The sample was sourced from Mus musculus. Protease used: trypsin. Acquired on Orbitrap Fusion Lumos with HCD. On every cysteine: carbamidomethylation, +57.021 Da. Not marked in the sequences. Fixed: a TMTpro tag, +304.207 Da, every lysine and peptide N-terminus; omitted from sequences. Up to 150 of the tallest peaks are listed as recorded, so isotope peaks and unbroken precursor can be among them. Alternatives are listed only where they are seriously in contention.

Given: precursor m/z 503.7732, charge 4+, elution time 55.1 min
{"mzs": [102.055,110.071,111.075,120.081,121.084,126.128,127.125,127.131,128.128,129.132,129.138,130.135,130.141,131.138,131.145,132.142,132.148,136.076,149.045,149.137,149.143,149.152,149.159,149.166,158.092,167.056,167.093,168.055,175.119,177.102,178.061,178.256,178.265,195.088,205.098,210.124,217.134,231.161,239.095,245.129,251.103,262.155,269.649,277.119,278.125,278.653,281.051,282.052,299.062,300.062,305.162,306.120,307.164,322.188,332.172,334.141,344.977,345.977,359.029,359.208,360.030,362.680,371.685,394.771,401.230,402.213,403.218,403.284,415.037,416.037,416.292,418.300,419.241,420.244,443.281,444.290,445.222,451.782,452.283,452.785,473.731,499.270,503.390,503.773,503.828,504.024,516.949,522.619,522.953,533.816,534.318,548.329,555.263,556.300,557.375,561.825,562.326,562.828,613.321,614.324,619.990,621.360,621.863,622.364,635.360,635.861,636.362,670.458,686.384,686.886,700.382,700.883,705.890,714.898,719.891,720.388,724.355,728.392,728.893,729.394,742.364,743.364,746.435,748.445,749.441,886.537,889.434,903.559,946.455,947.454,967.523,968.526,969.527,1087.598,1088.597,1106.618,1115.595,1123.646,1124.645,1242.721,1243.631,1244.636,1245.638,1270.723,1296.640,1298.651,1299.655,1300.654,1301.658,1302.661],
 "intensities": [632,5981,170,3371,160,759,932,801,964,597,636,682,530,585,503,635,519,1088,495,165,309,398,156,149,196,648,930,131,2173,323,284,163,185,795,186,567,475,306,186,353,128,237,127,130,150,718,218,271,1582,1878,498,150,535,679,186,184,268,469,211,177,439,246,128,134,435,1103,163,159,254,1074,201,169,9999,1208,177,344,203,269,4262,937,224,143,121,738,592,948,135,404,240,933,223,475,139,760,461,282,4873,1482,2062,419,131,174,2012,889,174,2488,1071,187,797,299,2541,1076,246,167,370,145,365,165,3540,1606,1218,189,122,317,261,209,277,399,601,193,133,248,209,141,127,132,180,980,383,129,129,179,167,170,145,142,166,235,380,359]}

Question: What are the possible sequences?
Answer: RILTDYGFEGHPFR (0.99)

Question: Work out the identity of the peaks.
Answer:
m/z 175.119: y1 +R
m/z 322.188: y2 +F
m/z 419.241: y3 +P
m/z 210.124: y3 2+
m/z 556.300: y4 +H
m/z 278.653: y4 2+
m/z 613.321: y5 +G
m/z 307.164: y5 2+
m/z 742.364: y6 +E
m/z 371.685: y6 2+
m/z 889.434: y7 +F
m/z 445.222: y7 2+
m/z 946.455: y8 +G
m/z 473.731: y8 2+
m/z 555.263: y9 2+ +Y
m/z 231.161: b1 2+ +R
m/z 394.771: b4 2+ +ILT
m/z 903.559: b5 +D
m/z 452.283: b5 2+
m/z 533.816: b6 2+ +Y
m/z 1123.646: b7 +G
m/z 562.326: b7 2+
m/z 1270.723: b8 +F
m/z 635.861: b8 2+
m/z 700.382: b9 2+ +E
m/z 728.893: b10 2+ +G
m/z 158.092: y1-NH3
m/z 305.162: y2-NH3
m/z 401.230: y3-H2O
m/z 402.213: y3-NH3
m/z 724.355: y6-H2O
m/z 362.680: y6-H2O 2+
m/z 557.375: b2-NH3
m/z 670.458: b3-NH3
m/z 886.537: b5-NH3
m/z 443.281: b5-H2O 2+
m/z 1106.618: b7-NH3
m/z 719.891: b10-H2O 2+
m/z 1242.721: a8
m/z 499.270: precursor-H2O 4+
m/z 503.773: precursor 4+
m/z 167.093: internal-GH-CO
m/z 177.102: internal-GF-CO
m/z 195.088: internal-GH
m/z 205.098: internal-GF
m/z 217.134: internal-PF-CO
m/z 245.129: internal-PF
m/z 277.119: internal-FE
m/z 334.141: internal-GFE
m/z 102.055: E immonium
m/z 110.071: H immonium
m/z 120.081: F immonium
m/z 136.076: Y immonium
m/z 126.128: tag reporter
m/z 127.125: tag reporter
m/z 127.131: tag reporter
m/z 128.128: tag reporter
m/z 129.132: tag reporter
m/z 129.138: tag reporter
m/z 130.135: tag reporter
m/z 130.141: tag reporter
m/z 131.138: tag reporter
m/z 131.145: tag reporter
m/z 132.142: tag reporter
m/z 132.148: tag reporter
m/z 111.075: H immonium iso1
m/z 121.084: F immonium iso1
m/z 403.218: y3-NH3 iso1
m/z 420.244: y3 iso1
m/z 452.785: b5 2+ iso1
m/z 504.024: precursor 4+ iso1
m/z 534.318: b6 2+ iso1
m/z 562.828: b7 2+ iso1
m/z 614.324: y5 iso1
m/z 636.362: b8 2+ iso1
m/z 700.883: b9 2+ iso1
m/z 720.388: b10-H2O 2+ iso1
m/z 729.394: b10 2+ iso1
m/z 743.364: y6 iso1
m/z 947.454: y8 iso1
m/z 1124.645: b7 iso1